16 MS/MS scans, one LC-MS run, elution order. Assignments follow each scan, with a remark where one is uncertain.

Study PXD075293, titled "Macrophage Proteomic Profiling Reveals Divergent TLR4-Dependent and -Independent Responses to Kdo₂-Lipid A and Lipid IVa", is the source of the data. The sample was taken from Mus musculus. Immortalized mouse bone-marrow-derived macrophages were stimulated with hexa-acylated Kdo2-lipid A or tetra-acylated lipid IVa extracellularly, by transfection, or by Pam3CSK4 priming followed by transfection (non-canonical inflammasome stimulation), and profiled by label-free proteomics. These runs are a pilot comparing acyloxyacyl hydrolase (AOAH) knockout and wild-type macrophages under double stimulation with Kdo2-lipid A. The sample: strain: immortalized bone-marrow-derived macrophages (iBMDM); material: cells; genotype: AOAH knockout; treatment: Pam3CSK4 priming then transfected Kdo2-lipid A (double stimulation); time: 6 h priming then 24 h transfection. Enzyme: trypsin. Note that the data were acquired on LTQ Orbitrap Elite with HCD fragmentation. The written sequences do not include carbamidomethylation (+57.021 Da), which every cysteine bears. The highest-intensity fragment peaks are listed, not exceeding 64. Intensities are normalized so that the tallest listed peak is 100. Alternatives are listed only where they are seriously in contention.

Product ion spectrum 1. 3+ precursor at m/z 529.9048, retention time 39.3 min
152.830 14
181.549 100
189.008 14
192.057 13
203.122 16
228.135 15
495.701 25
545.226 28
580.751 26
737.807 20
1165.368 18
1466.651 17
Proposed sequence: LNEAAVGNCAEHM[+15.9949]R, highly likely
Elemental formula: C62H102N22O23S2
Calculated mass: 1586.6930 Da
Mass error: -0.2 ppm
Intensity explained: 37%
From protein: Coiled-coil-helix-coiled-coil-helix domain-containing protein 5 (Chchd5, Q9CQP3)
Ion assignments: 228.14 b2; 495.70 y8(2+); 545.23 y9(2+); 580.75 y10(2+); 737.81 y13(2+)

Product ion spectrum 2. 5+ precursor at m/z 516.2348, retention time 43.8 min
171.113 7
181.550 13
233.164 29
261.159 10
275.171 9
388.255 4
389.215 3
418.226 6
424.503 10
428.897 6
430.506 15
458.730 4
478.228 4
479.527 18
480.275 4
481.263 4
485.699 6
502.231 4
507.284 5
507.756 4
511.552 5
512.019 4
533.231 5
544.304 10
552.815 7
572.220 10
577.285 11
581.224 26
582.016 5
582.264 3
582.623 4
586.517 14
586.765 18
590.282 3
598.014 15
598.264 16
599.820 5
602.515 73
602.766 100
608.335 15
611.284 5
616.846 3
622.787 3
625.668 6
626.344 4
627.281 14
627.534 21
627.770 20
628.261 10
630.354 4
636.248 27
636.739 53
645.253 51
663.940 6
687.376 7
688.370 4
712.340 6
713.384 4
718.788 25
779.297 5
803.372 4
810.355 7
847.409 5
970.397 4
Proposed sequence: AVGRLEAVSHTSDM[+15.9949]HCGYGDSPSK, highly likely
Elemental formula: C105H165N33O39S2
Calculated mass: 2576.1384 Da
Mass error: -0.3 ppm
Intensity explained: 5%
From protein: Adenylyl cyclase-associated protein 1 (Cap1, P40124)
Ion assignments: 171.11 b2; 418.23 y4; 485.70 y9(2+); 590.28 y6; 779.30 y14(2+); 810.36 y8; 970.40 y9

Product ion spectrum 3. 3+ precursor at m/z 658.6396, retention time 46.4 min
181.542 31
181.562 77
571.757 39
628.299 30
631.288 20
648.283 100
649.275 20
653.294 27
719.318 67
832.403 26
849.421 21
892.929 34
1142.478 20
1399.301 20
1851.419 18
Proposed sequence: LEEREGDAQNLAPDDSSK, about even
Ion assignments: 571.76 b10(2+); 628.30 b11(2+); 648.28 y6; 719.32 y7; 832.40 y8

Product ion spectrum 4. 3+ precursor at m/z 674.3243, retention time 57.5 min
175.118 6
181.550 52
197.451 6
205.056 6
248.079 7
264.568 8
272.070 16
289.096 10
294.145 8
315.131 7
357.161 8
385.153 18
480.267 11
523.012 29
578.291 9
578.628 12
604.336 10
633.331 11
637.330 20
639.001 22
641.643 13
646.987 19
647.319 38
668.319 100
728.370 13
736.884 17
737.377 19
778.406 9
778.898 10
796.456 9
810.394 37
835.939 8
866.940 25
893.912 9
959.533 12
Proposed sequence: QCIM[+15.9949]QANAEYHQSILAK, highly likely
Elemental formula: C85H137N25O28S2
Calculated mass: 2019.9506 Da
Mass error: +0.2 ppm
Intensity explained: 53%
From protein: Programmed cell death 6-interacting protein (Pdcd6ip, Q9WU78)
Ion assignments: 272.07 b2-17; 289.10 b2; 315.13 internal-NAE; 385.15 b3-17; 480.27 y8(2+); 578.29 y15(3+); 578.63 y15(3+) M+1; 637.33 y11(2+); 668.32 parent-18(3+); 728.37 y13-17(2+); 736.88 y13(2+); 796.46 y7; 810.39 y14(2+); 866.94 y15(2+); 893.91 b15-17(2+); 959.53 y8

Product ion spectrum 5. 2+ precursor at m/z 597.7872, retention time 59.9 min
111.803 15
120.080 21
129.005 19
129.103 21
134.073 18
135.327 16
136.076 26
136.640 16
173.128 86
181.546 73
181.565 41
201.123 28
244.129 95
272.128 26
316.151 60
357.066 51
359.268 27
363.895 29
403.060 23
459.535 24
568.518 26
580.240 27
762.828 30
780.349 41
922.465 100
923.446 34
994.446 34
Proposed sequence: SIDVETEVM[+15.9949]R, highly likely
Elemental formula: C48H83N13O20S
Calculated mass: 1193.5598 Da
Mass error: +0.0 ppm
Intensity explained: 25%
From protein: Rho GTPase-activating protein 30 (Arhgap30, Q640N3)
Ion assignments: 173.13 a2; 201.12 b2; 316.15 b3; 780.35 y6; 994.45 y8

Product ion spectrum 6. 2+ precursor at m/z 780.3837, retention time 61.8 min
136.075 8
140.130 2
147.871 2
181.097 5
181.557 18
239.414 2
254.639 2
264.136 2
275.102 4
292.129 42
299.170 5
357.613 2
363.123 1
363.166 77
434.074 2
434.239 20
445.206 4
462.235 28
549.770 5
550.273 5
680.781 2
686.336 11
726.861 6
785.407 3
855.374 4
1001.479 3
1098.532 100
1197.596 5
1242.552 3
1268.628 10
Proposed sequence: YQAVPSEVPSEEPK, highly likely
Elemental formula: C69H106N16O25
Calculated mass: 1558.7515 Da
Mass error: +0.9 ppm
Intensity explained: 87%
From protein: Eukaryotic translation initiation factor 2A (Eif2a, Q8BJW6)
Ion assignments: 136.08 Y immonium; 264.14 a2; 275.10 b2-17; 292.13 b2; 299.17 internal-QAV; 363.17 b3; 434.24 a4; 445.21 b4-17; 462.24 b4; 549.77 y10(2+); 550.27 y10(2+) M+1; 686.34 y6; 785.41 y7; 1001.48 y9; 1098.53 y10; 1197.60 y11; 1268.63 y12

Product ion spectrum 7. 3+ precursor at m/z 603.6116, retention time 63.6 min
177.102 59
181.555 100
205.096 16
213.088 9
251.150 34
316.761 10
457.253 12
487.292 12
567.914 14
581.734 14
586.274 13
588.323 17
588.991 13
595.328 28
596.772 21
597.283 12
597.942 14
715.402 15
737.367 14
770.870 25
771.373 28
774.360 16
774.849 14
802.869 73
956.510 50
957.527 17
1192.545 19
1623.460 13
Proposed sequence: GFGFAHPGM[+15.9949]M[+15.9949]QELQAR, highly likely
Elemental formula: C78H117N23O23S2
Calculated mass: 1807.8134 Da
Mass error: -0.2 ppm
Intensity explained: 42%
From protein: Apolipoprotein B receptor (Apobr, Q8VBT6)
Ion assignments: 177.10 a2; 205.10 b2; 487.29 y4; 596.77 y10(2+); 597.94 parent-17(3+); 770.87 y14-64(2+); 771.37 y14-64(2+) M+1; 774.36 y13(2+); 802.87 y14(2+); 1192.55 y10

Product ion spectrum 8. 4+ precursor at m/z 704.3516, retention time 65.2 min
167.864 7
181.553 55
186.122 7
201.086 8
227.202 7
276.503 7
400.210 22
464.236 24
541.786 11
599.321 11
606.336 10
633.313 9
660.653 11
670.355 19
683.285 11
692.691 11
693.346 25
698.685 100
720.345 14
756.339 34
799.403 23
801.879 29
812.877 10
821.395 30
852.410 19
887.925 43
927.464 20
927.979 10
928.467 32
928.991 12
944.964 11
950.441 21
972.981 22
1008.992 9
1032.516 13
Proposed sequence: RAAAASAAEAGIATPGTEGERDSDDALLK, highly likely
Elemental formula: C115H192N36O46
Calculated mass: 2813.3791 Da
Mass error: -0.7 ppm
Intensity explained: 35%
Ion assignments: 400.21 b9(2+); 464.24 b11(2+); 599.32 b7; 670.36 b8; 799.40 b9; 801.88 y15(2+); 852.41 y16(2+); 887.93 y17(2+); 927.46 b11; 972.98 y19(2+); 1032.52 y9

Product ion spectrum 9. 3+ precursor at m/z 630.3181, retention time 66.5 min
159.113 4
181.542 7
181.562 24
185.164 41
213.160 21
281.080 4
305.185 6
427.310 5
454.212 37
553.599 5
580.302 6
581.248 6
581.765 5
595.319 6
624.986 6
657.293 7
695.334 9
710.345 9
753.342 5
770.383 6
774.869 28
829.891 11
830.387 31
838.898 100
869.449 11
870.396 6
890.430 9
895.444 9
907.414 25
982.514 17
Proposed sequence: VIQEGRGELPDFQDGTK, almost certain
Elemental formula: C81H129N23O29
Calculated mass: 1887.9327 Da
Mass error: -0.1 ppm
Intensity explained: 76%
From protein: AH receptor-interacting protein (Aip, O08915)
Ion assignments: 185.16 a2; 213.16 b2; 305.19 y3; 454.21 y8(2+); 695.33 y6; 710.35 y13(2+); 774.87 y14(2+); 829.89 y15-18(2+); 830.39 y15-17(2+); 838.90 y15(2+); 869.45 b8; 895.44 y16(2+); 907.41 y8; 982.51 b9

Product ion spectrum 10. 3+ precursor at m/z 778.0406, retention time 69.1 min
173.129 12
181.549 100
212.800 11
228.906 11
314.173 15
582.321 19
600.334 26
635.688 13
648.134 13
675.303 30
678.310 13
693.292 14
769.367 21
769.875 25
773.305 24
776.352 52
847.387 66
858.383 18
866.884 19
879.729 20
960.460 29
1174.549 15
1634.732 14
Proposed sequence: VLSQATPAM[+15.9949]AGEAELATDQQER, about even
Ion assignments: 314.17 internal-AEL; 582.32 b6-18; 600.33 b6; 675.30 y5; 678.31 y19(3+); 776.35 y6; 847.39 y7; 858.38 y16-17(2+); 866.88 y16(2+); 960.46 y8

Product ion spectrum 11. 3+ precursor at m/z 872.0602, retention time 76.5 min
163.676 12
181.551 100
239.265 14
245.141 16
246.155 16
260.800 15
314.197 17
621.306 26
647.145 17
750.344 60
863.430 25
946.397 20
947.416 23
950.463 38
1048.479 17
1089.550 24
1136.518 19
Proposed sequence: KTEDSASEVTVEDSGESLEDLM[+15.9949]AR, highly likely
Elemental formula: C104H172N28O48S
Calculated mass: 2613.1600 Da
Mass error: -0.5 ppm
Intensity explained: 49%
From protein: Ubiquitin-like modifier-activating enzyme 5 (Uba5, Q8VE47)
Ion assignments: 246.16 y2; 621.31 y5; 750.34 y6; 863.43 y7; 947.42 b9; 950.46 y8; 1048.48 b10; 1136.52 y10

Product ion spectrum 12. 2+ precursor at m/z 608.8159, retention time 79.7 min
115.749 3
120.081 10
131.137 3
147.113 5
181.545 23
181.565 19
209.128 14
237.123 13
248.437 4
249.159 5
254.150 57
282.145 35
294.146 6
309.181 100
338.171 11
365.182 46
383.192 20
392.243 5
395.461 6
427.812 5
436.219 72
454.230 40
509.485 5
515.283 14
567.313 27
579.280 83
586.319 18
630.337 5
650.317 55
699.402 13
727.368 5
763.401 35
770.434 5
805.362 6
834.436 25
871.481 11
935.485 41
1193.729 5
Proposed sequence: LDPGAIM[+15.9949]EQVK, highly likely
Elemental formula: C52H89N13O18S
Calculated mass: 1215.6169 Da
Mass error: +0.3 ppm
Intensity explained: 42%
From protein: Mitochondrial import inner membrane translocase subunit Tim13 (Timm13, P62075)
Ion assignments: 147.11 y1; 365.18 b4-18; 383.19 b4; 436.22 b5-18; 454.23 b5; 567.31 b6; 586.32 y5-64; 650.32 y5; 699.40 y6-64; 763.40 y6; 834.44 y7

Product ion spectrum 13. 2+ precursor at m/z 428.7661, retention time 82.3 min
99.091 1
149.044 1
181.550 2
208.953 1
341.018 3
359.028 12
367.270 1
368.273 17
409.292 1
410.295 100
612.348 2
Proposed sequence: KEPRTLL, about even
Ion assignments: 612.35 b5

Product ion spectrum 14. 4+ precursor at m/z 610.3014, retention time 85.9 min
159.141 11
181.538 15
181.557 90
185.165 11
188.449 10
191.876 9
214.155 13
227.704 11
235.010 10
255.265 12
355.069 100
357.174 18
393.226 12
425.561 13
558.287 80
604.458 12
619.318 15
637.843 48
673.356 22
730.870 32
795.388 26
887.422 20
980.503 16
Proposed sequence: GRYEITEEDAPEKVADEIAFR, highly likely
Elemental formula: C106H164N28O38
Calculated mass: 2437.1761 Da
Mass error: +0.1 ppm
Intensity explained: 28%
From protein: Phosphorylated adapter RNA export protein (Phax, Q9JJT9)
Ion assignments: 393.23 y3; 425.56 y11(3+); 619.32 b5; 637.84 y11(2+); 673.36 y12(2+); 730.87 y13(2+); 795.39 y14(2+)

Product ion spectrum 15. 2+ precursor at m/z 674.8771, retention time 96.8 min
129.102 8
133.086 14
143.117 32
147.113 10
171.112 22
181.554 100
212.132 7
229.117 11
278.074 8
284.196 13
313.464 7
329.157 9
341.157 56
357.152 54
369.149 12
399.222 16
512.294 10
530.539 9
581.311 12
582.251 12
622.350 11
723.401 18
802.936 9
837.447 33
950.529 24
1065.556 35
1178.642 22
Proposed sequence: GILDLNTYNVVK, almost certain
Elemental formula: C61H101N15O19
Calculated mass: 1347.7398 Da
Mass error: -0.1 ppm
Intensity explained: 46%
From protein: 1-phosphatidylinositol 4,5-bisphosphate phosphodiesterase gamma-2 (Plcg2, Q8CIH5)
Ion assignments: 129.10 y1-18; 143.12 a2; 147.11 y1; 171.11 b2; 229.12 internal-LD; 284.20 b3; 399.22 b4; 581.31 y10-17(2+); 622.35 y5; 723.40 y6; 837.45 y7; 950.53 y8; 1065.56 y9; 1178.64 y10

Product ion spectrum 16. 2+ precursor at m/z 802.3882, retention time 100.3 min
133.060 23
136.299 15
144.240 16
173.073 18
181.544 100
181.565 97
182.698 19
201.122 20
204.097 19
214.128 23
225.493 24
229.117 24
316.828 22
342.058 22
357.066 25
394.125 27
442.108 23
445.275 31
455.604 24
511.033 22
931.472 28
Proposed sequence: LDTDDLDEIEKIAN, highly likely
Elemental formula: C67H110N16O29
Calculated mass: 1602.7625 Da
Mass error: -0.4 ppm
Intensity explained: 23%
Ion assignments: 133.06 y1; 201.12 a2; 204.10 y2; 229.12 b2; 445.28 y4; 931.47 y8